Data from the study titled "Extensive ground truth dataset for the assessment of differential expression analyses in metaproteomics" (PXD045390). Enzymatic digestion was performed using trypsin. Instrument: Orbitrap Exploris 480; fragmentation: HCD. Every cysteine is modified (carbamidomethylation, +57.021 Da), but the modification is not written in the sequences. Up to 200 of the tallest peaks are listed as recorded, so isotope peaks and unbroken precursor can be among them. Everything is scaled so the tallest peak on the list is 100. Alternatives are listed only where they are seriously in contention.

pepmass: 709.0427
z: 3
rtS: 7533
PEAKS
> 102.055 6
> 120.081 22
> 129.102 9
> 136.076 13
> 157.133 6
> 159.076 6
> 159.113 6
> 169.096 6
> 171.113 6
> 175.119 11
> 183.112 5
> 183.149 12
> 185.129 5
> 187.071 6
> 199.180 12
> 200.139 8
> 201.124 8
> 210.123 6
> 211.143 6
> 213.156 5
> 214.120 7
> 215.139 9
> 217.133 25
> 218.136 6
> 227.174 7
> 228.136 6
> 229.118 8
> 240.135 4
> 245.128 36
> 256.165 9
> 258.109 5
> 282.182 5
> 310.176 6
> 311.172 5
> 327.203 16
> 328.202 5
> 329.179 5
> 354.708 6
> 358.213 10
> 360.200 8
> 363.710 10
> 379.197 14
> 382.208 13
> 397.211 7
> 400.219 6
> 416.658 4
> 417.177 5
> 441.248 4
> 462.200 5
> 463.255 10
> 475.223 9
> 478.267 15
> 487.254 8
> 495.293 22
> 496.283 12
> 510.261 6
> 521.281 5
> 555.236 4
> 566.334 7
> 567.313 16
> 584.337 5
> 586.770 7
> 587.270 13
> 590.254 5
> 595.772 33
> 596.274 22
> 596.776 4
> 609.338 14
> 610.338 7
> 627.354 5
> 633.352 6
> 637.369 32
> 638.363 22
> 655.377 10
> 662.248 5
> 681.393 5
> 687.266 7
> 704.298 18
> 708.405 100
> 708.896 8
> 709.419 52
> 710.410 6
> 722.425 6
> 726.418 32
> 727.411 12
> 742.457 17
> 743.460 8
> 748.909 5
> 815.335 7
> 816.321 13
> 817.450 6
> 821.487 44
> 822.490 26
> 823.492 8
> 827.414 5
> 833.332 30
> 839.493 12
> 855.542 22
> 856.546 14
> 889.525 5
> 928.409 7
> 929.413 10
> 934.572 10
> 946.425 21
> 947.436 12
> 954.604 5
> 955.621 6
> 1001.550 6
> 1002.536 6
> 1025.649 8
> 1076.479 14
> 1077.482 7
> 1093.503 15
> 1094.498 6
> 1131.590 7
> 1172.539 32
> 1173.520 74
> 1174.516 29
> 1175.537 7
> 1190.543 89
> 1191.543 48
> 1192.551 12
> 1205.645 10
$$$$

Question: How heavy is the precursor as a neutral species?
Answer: (m/z − 1.00728) × 3 = 2124.106 Da.

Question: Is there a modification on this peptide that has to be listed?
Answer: Yes, namely cyclisation to pyroglutamate on the N-terminus.

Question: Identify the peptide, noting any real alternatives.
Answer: [Gln->pyro-Glu]-QVVSVAAALIPFLENDDANR
Chance of being right: 90%

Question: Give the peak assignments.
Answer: 102.055 (imm(E)) | 120.081 (imm(F)) | 157.133 (int. AL-CO) | 159.076 (int. DA-CO) | 171.113 (int. VA) | 175.119 (y1) | 183.112 (a2) | 183.149 (int. IP-CO) | 185.129 (int. AL) | 187.071 (int. DA) | 199.180 (int. LI-CO) | 211.143 (int. IP) | 214.120 (int. AAA) | 217.133 (int. PF-CO) | 218.136 (int. PF-CO iso1) | 227.174 (int. LI) | 245.128 (int. PF) | 256.165 (int. AAL) | 282.182 (a3) | 310.176 (b3) | 327.203 (int. AAAL) | 358.213 (int. IPF) | 360.200 (y3) | 379.197 (b4-H2O) | 397.211 (b4) | 417.177 (y7^2+) | 475.223 (y4) | 478.267 (b5-H2O) | 487.254 (int. PFLE) | 496.283 (b5) | 567.313 (b6) | 586.770 (y10-H2O^2+) | 587.270 (y10-NH3^2+) | 590.254 (y5) | 595.772 (y10^2+) | 596.274 (y10^2+ iso1) | 596.776 (y10^2+ iso2) | 638.363 (b7) | 687.266 (y6-NH3) | 704.298 (y6) | 815.335 (y7-H2O) | 816.321 (y7-NH3) | 833.332 (y7) | 928.409 (y8-H2O) | 929.413 (y8-NH3) | 946.425 (y8) | 947.436 (y8 iso1) | 1076.479 (y9-NH3) | 1077.482 (y9-NH3 iso1) | 1093.503 (y9) | 1094.498 (y9 iso1) | 1172.539 (y10-H2O) | 1173.520 (y10-NH3) | 1174.516 (y10-NH3 iso1) | 1190.543 (y10) | 1191.543 (y10 iso1) | 1192.551 (y10 iso2)

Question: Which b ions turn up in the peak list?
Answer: b3, b4, b5, b6 and b7.